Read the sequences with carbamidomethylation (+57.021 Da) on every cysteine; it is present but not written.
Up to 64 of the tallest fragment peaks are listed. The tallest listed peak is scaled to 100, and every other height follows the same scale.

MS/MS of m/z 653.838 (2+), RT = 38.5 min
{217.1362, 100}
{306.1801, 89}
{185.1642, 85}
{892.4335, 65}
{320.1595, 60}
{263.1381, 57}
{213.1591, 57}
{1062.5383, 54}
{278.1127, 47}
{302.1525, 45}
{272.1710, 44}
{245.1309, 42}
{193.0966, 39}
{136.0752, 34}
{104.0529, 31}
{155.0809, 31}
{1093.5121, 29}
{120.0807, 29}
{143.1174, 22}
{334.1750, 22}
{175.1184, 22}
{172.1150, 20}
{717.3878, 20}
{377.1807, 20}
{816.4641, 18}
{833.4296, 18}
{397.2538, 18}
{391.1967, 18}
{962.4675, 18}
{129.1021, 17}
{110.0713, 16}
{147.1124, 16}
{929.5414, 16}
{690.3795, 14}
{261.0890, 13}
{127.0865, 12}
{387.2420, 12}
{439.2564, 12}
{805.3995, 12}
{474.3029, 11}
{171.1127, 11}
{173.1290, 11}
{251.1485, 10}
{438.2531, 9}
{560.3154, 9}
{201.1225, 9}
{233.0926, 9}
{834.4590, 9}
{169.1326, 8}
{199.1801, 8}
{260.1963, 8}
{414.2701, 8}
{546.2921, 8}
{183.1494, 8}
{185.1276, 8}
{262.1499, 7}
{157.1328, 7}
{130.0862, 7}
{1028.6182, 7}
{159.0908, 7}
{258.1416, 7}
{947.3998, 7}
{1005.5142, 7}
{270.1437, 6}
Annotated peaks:
y1 +R: 175.1184
y2 +S: 262.1499
y4 +LV: 474.3029
y6 +TD: 690.3795
y7 +D: 805.3995
y8 +S: 892.4335
y9 +I: 1005.5142
y10 +G: 1062.5383
b2 +ML: 245.1309
b3 +G: 302.1525
a2: 217.1362
internal GIS: 258.1416
immonium M: 104.0529
Candidate peptides:
  MLGISDTDLVSR: 99%
Mods: none | Formula: C54H95N15O20S | Monoisotopic mass: 1305.6599 Da | Explained intensity: 28% | Bond coverage: 8 of 11 | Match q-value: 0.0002

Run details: The sample derives from Arabidopsis thaliana. Sample details: material: anthers; time: flower stage 12-15; genotype: QQS overexpression (35S:QQS-Flag); extract: anti-FLAG immunoprecipitation. Digestion protease: trypsin. Mass spectrometer: LTQ. Fragmentation method: HCD.